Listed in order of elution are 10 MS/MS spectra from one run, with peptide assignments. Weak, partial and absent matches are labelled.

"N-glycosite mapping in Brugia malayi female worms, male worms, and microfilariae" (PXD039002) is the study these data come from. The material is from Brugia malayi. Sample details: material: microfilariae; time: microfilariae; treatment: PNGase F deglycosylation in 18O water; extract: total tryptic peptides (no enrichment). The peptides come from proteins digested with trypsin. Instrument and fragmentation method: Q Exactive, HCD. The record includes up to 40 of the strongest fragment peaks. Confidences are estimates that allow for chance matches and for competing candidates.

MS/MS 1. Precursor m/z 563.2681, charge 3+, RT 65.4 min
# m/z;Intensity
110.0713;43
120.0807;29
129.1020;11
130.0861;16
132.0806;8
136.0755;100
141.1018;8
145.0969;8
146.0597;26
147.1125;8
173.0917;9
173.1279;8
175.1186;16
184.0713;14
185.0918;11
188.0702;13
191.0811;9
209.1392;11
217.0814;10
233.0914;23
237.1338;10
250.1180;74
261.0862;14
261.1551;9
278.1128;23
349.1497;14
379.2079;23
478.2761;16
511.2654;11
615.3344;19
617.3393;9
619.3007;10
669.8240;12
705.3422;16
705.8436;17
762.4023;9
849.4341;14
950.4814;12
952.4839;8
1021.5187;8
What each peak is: 110.07: immonium H, 120.08: immonium F, 136.08: immonium Y, 145.10: int AT-CO, 173.09: int AT, 175.12: y(1), 209.14: int HV-CO, 217.08: int TD, 237.13: int HV, 250.12: a(2), 261.09: b(2)-NH3, 278.11: b(2), 349.15: b(3), 379.21: y(3), 478.28: y(4), 511.27: y(9)++, 615.33: y(5), 619.30: y(11)++, 669.82: y(12)++, 705.34: y(13)++, 705.84: y(13)++ M+1, 762.40: y(6), 849.43: y(7), 950.48: y(8), 1021.52: y(9)
Candidate: NYATTDATSFHVFGR via the M+1 peak 0.99
Chemical formula: C75H107N21O24 | Calculated mass: 1685.7798 Da | Cleavages seen: 11 of 14 | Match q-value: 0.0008 | Protein: BMA-EFTU-2 (bma-eftu-2, A0A1U7F448)

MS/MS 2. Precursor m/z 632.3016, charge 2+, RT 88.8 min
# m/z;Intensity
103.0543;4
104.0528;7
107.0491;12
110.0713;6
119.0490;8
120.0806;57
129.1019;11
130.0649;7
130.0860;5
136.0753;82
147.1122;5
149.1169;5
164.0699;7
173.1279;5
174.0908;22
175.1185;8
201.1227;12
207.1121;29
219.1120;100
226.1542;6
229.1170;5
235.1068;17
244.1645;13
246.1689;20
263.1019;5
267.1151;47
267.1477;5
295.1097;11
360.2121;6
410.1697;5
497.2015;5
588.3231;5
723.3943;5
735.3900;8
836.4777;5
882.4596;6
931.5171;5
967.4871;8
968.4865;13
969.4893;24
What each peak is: 104.05: immonium M, 120.08: immonium F, 129.10: y(1)-H2O, 130.09: y(1)-NH3, 136.08: immonium Y, 147.11: y(1), 226.15: y(2)-H2O, 244.16: y(2), 267.12: a(2), 295.11: b(2), 410.17: int FFD, 497.20: int SFFD, 967.49: y(8), 968.49: y(8) M+1, 969.49: y(8) M+2
Candidate: YMSFFDINPK via the M+2 peak 0.50; alternatively none of these 0.50

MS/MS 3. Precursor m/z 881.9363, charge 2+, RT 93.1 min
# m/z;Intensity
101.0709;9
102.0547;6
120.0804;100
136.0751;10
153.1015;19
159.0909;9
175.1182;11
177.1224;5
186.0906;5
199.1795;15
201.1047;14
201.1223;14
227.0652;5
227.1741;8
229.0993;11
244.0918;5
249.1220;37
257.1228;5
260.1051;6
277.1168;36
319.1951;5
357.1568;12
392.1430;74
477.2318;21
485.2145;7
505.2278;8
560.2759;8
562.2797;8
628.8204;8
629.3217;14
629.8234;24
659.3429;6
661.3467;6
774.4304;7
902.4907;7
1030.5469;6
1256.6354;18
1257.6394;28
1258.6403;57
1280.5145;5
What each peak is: 101.07: immonium Q, 102.05: immonium E, 120.08: immonium F, 175.12: y(1), 201.10: int PM-CO, 229.10: int PM, 244.09: int NE, 249.12: a(2), 257.12: int QQ, 260.11: int MQ, 277.12: b(2), 357.16: int PMQ, 392.14: b(3), 477.23: a(4), 485.21: int PMQQ, 505.23: b(4), 560.28: y(5), 628.82: y(11)++, 629.32: y(11)++ M+1, 629.82: y(11)++ M+2, 659.34: y(6), 1256.64: y(11), 1257.64: y(11) M+1, 1258.64: y(11) M+2
Candidate: FEDIPMQQLVNEAAR via the M+2 peak 0.80; alternatively none of these 0.20

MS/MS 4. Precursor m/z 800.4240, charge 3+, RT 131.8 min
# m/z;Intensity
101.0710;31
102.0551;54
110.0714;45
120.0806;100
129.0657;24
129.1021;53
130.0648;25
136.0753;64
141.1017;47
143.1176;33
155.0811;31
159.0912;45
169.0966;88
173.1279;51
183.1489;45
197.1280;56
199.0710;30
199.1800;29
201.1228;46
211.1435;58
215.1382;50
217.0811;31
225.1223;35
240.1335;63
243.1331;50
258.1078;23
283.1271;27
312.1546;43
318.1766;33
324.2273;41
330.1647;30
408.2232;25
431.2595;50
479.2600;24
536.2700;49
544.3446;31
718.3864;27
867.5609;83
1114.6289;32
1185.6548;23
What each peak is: 101.07: immonium Q, 102.06: a(1), 129.10: y(1)-H2O, 215.14: a(2), 225.12: b(2)-H2O, 243.13: b(2), 312.15: int LES-H2O, 318.18: y(3), 324.23: int PLL, 330.16: int LES, 431.26: y(4), 544.34: y(5), 867.56: y(8), 1114.63: y(10), 1185.65: y(11)
Candidate: ELESLLGDEQVASC[Carbamidomethyl]PLLILGNK via the M+1 peak 0.90
Chemical formula: C104H176N26O36S | Calculated mass: 2397.2461 Da | Cleavages seen: 7 of 21 | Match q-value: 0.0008 | Protein: small monomeric GTPase (Bma-sar-1, A0A1U7F0C2)

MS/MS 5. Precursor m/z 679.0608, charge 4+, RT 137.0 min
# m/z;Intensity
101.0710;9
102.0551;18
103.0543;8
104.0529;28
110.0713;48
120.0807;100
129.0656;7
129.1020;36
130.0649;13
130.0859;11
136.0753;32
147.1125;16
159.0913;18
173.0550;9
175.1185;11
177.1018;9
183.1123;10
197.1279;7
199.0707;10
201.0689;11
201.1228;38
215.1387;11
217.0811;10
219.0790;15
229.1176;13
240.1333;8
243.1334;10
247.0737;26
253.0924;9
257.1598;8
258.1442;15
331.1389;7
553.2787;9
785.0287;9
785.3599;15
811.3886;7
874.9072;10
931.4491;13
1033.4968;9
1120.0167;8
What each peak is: 101.07: immonium Q, 102.06: immonium E, 104.05: immonium M, 110.07: immonium H, 120.08: immonium F, 129.10: y(1)-H2O, 130.09: y(1)-NH3, 147.11: y(1), 173.06: int DG, 199.07: int ES-H2O, 201.12: int DI-CO, 215.14: int LE-CO, 217.08: int ES, 219.08: a(2), 229.12: int DI, 243.13: int LE, 247.07: b(2), 253.09: int DH, 257.16: y(2)-H2O, 258.14: y(2)-NH3, 553.28: y(4), 785.03: y(20)+++, 785.36: y(20)+++ M+1, 874.91: y(14)++, 931.45: y(15)++
Candidate: MDIDGDGFLEESELKDHIDFMQK via the M+1 peak 0.90
Chemical formula: C117H178N28O42S2 | Calculated mass: 2711.2095 Da | Cleavages seen: 6 of 22 | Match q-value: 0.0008 | Protein: Reticulocalbin-3 (Bma-calu-1, A0A4E9ETW3)

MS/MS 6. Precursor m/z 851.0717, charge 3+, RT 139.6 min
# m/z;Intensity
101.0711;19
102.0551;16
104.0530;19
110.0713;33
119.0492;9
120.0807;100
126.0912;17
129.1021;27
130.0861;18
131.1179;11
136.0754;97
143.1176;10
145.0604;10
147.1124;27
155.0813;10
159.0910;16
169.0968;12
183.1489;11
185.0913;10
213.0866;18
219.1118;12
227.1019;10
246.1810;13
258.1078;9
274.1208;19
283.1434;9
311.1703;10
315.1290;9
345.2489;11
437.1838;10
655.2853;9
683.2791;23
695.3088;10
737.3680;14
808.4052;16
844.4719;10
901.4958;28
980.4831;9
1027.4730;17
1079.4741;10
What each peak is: 101.07: immonium Q, 102.06: immonium E, 104.05: immonium M, 110.07: immonium H, 120.08: immonium F, 129.10: y(1)-H2O, 130.09: y(1)-NH3, 136.08: immonium Y, 147.11: y(1), 219.11: int AF, 227.10: int PE, 246.18: y(2), 345.25: y(3), 655.29: a(6), 683.28: b(6), 695.31: b(12)++, 844.47: y(8), 901.50: y(9), 1079.47: b(10)
Candidate: GEMDHLPEVAFYMQGGIDDVVVK via the M+2 peak 0.70; alternatively GEMDHLPEVAFYMQ[Deamidated]GGIDDVVVK via the M+1 peak 0.20
Deamidation and a 13C precursor both add about 1 Da.
Protein: ATP synthase subunit beta (bma-atp-2, A0A0H5SQ34)

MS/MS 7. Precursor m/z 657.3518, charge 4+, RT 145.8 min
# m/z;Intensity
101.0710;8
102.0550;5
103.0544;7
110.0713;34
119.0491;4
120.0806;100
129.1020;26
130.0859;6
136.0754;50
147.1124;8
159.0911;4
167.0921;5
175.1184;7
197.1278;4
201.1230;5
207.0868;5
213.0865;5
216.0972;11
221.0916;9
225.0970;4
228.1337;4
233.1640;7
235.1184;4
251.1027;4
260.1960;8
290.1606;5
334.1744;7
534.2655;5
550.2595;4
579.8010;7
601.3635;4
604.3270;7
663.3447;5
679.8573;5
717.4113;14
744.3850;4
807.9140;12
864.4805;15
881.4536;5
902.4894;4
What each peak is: 101.07: immonium Q, 102.06: immonium E, 110.07: immonium H, 120.08: immonium F, 129.10: y(1)-H2O, 130.09: y(1)-NH3, 136.08: immonium Y, 147.11: y(1), 201.12: int IS, 216.10: int SQ, 221.09: b(2), 228.13: int IN, 260.20: y(2), 334.17: b(3), 534.27: int PGLHE, 579.80: b(10)++, 604.33: y(5), 679.86: b(12)++, 717.41: y(6), 807.91: b(14)++, 864.48: y(7), 881.45: b(15)++
Candidate: YGLYKPGLHEISQQFFINTELK via the M+1 peak 0.90
Chemical formula: C124H185N29O34 | Calculated mass: 2624.3639 Da | Cleavages seen: 10 of 21 | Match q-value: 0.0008 | Protein: Bm7008 (Bma-kdp-1, A0A0H5SAN7)

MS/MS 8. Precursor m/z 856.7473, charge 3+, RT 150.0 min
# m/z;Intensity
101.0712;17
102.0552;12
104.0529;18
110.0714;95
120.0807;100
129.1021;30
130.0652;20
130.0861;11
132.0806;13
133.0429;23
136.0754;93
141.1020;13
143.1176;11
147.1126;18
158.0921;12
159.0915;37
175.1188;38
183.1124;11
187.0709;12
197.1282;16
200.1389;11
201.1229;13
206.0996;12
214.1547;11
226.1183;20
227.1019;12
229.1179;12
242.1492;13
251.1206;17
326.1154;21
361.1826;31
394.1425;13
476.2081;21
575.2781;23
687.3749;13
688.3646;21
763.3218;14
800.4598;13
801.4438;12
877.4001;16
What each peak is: 101.07: immonium Q, 102.06: immonium E, 104.05: immonium M, 110.07: immonium H, 120.08: immonium F, 136.08: immonium Y, 158.09: y(1)-NH3, 175.12: y(1), 187.07: int GE, 201.12: int DL-CO, 214.15: int LQ-CO, 229.12: int DL, 242.15: int LQ, 251.12: a(2), 361.18: y(3), 394.14: b(3), 476.21: y(4), 575.28: y(5), 688.36: y(6), 763.32: b(12)++, 801.44: y(7)
Candidate: MFDLQFHNEEYAIQILVN[Deamidated]GER via the M+1 peak 0.50; alternatively none of these 0.50

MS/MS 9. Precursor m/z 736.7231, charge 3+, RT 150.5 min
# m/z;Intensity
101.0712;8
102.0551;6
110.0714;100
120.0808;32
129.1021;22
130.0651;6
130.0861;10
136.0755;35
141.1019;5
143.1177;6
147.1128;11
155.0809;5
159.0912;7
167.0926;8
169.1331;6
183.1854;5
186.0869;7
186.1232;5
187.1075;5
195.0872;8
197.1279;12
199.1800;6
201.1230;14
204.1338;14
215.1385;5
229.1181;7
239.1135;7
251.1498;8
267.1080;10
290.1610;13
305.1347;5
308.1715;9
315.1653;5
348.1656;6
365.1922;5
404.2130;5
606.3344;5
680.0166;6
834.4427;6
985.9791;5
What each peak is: 101.07: immonium Q, 102.06: immonium E, 110.07: immonium H, 129.10: y(1)-H2O, 130.09: y(1)-NH3, 136.08: immonium Y, 143.12: a(2), 147.11: y(1), 167.09: y(3)++, 186.09: int GQ, 186.12: y(2)-H2O, 187.11: y(2)-NH3, 195.09: int HG, 201.12: int LD-CO, 204.13: y(2), 229.12: int LD, 239.11: int HE-CO, 251.15: int LH, 267.11: int HE, 290.16: b(3)-H2O, 308.17: b(3), 315.17: y(3)-H2O, 365.19: b(4), 404.21: y(4), 606.33: b(6), 834.44: b(8)
Candidate: GLHGQLLDLQSYLHEVAEGK via the M+1 peak 0.90
Chemical formula: C98H155N27O31 | Calculated mass: 2206.1382 Da | Cleavages seen: 8 of 19 | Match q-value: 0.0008 | Protein: 26S proteasome non-ATPase regulatory subunit 7 (bma-rpn-8, A0A0K0IZC4)

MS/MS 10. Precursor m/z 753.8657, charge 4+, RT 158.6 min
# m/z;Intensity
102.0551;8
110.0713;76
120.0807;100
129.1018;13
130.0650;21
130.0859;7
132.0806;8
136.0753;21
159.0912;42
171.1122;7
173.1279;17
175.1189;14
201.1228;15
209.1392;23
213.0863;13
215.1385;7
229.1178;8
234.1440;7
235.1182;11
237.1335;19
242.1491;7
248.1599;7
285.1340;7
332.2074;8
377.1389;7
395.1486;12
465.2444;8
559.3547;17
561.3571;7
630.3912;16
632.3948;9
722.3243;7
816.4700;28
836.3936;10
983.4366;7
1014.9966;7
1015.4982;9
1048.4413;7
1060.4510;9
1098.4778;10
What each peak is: 102.06: immonium E, 110.07: immonium H, 120.08: immonium F, 159.09: immonium W, 173.13: int SI-CO, 175.12: y(1), 201.12: int SI, 209.14: int HV-CO, 213.09: int PD, 229.12: int LD, 235.12: int PH, 237.13: int HV, 285.13: int HF, 377.14: b(3)-H2O, 395.15: b(3), 465.24: int HVLD, 559.35: y(5), 630.39: y(6), 722.32: b(6), 816.47: y(7), 983.44: b(8), 1048.44: b(17)++
Candidate: C[Carbamidomethyl]PHVLDFNPDEPEHFNFVWAASILR via the M+2 peak 0.85; alternatively none of these 0.15
Chemical formula: C139H196N36O38S | Calculated mass: 3009.4232 Da | Cleavages seen: 8 of 24 | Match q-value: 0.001